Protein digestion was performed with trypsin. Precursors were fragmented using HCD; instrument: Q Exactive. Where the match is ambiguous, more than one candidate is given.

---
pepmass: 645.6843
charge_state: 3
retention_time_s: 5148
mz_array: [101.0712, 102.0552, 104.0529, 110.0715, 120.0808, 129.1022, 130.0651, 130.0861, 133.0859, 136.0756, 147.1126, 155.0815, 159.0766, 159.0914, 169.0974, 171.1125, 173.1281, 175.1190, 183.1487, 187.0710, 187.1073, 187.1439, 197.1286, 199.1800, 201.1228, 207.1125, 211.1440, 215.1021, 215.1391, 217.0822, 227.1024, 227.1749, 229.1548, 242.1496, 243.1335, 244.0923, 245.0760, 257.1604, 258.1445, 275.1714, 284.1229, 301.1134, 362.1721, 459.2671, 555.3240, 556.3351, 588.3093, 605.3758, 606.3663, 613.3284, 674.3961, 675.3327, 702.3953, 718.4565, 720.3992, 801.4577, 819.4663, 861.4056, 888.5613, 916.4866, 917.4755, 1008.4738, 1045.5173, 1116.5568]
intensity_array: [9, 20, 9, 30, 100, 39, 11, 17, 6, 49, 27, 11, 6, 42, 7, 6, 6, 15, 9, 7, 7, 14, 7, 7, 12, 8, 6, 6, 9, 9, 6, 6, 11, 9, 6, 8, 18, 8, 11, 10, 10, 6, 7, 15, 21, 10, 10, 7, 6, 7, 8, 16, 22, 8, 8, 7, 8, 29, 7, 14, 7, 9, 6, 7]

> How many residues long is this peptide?
17 residues long.

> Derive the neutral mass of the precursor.
Subtract 1.00728 from the m/z and multiply the result by 3: 1934.031 Da.

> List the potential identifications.
RGDLIFVDEAVNFAIQK
Probability: 99%

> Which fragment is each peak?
[(120.0808, "imm. F"), (129.1022, "y1-H2O"), (147.1126, "y1"), (702.3953, "b6"), (555.3240, "b5"), (102.0552, "imm. E"), (130.0861, "y1-NH3"), (916.4866, "b8"), (258.1445, "y2-NH3"), (275.1714, "y2"), (101.0712, "imm. Q"), (674.3961, "a6"), (720.3992, "y6"), (819.4663, "y7"), (257.1604, "y2-H2O"), (801.4577, "b7"), (1116.5568, "b10"), (362.1721, "int FVD"), (606.3663, "y5"), (1045.5173, "b9")]

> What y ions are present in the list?
y1, y2, y5, y6 and y7.